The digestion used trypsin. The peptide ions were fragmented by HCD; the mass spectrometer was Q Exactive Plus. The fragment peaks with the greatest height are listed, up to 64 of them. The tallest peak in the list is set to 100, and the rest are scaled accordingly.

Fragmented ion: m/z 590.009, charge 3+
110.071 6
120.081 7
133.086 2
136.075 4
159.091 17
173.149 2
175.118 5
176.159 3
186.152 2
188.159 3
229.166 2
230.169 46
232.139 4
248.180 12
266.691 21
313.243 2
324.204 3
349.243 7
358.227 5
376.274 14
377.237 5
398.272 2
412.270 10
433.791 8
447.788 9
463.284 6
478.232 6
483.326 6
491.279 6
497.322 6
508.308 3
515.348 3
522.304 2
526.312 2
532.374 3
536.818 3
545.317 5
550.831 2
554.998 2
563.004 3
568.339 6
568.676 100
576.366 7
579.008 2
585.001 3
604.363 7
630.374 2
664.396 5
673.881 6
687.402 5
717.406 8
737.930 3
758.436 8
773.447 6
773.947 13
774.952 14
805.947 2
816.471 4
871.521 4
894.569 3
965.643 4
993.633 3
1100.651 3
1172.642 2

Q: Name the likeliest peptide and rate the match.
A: (tmt)-FNLM(ox)AIVSDRK(tmt)
ID confidence: near certain, 99%
Other possibilities: none

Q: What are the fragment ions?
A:
120.081 imm F
230.169 whole tag
266.691 y2^2
324.204 y3^2
349.243 a1
376.274 y1
377.237 b1
463.284 a2
491.279 b2
515.348 y2-17
532.374 y2
568.676 precursor-64^3
576.366 a3
604.363 b3
630.374 y3-17
687.402 b4-64
717.406 y4-17
758.436 b5-64
816.471 y5-17
871.521 b6-64
1100.651 y8-64
1172.642 b9-64

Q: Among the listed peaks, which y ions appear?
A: y1, y2 and y3.

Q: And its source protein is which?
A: Ubiquitin carboxyl-terminal hydrolase isozyme L5 (Uchl5, Q9WUP7), residues 218 to 228.

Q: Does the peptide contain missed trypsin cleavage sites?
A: 1 left uncut: after R10.

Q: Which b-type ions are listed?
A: b1, b2 and b3.